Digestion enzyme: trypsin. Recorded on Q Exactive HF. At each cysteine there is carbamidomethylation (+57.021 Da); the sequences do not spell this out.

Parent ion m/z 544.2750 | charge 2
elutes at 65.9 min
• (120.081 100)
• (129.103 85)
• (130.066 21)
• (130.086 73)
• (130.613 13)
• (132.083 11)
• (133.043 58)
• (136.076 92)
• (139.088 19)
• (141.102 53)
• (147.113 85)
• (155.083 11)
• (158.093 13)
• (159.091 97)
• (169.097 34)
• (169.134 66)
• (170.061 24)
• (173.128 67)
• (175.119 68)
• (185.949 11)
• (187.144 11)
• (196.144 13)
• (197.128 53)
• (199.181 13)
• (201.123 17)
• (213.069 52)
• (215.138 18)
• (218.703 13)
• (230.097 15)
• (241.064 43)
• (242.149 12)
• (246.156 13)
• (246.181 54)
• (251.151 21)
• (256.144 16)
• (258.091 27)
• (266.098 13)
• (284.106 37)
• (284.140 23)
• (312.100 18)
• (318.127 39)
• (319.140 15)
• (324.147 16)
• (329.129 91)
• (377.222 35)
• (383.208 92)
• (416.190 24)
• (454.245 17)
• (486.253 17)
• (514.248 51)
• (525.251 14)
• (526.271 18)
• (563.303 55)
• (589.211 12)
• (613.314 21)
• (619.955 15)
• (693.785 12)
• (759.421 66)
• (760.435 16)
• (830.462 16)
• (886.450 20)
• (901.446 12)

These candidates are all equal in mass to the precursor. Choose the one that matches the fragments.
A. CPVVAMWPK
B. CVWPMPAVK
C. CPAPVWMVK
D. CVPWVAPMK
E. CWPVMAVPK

Result: C, CPAPVWMVK. b and y ions that find a matching peak: 3 for A, 2 for B, 9 for C, 1 for D and 1 for E.

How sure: firm, 99%
Marked peaks: 129.103 -> y_1-H2O | 130.086 -> y_1-NH3 | 133.043 -> a_1 | 147.113 -> y_1 | 159.091 -> imm(W) | 230.097 -> a_2 | 246.181 -> y_2 | 258.091 -> b_2 | 329.129 -> b_3 | 377.222 -> y_3 | 383.208 -> internal PVW | 454.245 -> internal APVW | 514.248 -> internal PVWM | 525.251 -> b_5 | 563.303 -> y_4 | 613.314 -> internal PVWMV | 759.421 -> y_6 | 830.462 -> y_7